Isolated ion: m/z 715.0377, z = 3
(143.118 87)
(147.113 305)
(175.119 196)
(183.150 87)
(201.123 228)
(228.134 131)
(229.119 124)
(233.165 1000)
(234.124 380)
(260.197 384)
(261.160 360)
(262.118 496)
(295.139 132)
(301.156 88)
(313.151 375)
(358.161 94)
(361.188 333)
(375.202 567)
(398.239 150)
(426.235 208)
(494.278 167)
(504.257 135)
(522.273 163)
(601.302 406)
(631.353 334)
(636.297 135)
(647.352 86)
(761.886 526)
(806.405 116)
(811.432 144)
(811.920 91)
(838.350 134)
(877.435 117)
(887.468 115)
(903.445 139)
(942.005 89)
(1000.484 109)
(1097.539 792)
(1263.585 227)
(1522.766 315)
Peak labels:
147.113,y1 +K
260.197,y2 +I
636.297,y5 +TC[+57.0215]D
806.405,y7 +AV
1000.484,y8 +H[+57.0215]
1097.539,y9 +P
1522.766,y13
761.886,y13++
261.160,b2 +FI
375.202,b3 +N
522.273,b4 +F
504.257,b4-H2O
233.165,a2
494.278,a4
201.123,VT internal
228.134,IN internal
229.119,DI internal
234.124,NF-CO internal
262.118,NF internal
295.139,PTN-H2O internal
313.151,PTN internal
361.188,NFV internal
426.235,PTNL internal
Candidate sequences:
- FINFVPTNLPH[+57.0215]AVTC[+57.0215]DIK (90%)
Matched intensity: 74%

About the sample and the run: Organism(s): Rattus norvegicus. Experimental condition: strain: Sprague-Dawley; material: liver; treatment: disulfiram; dose: 100 mg/kg body weight; medium: standard diet; time: 12 weeks. Enzyme: trypsin. Instrument used: Q Exactive. Fragmentation used: HCD.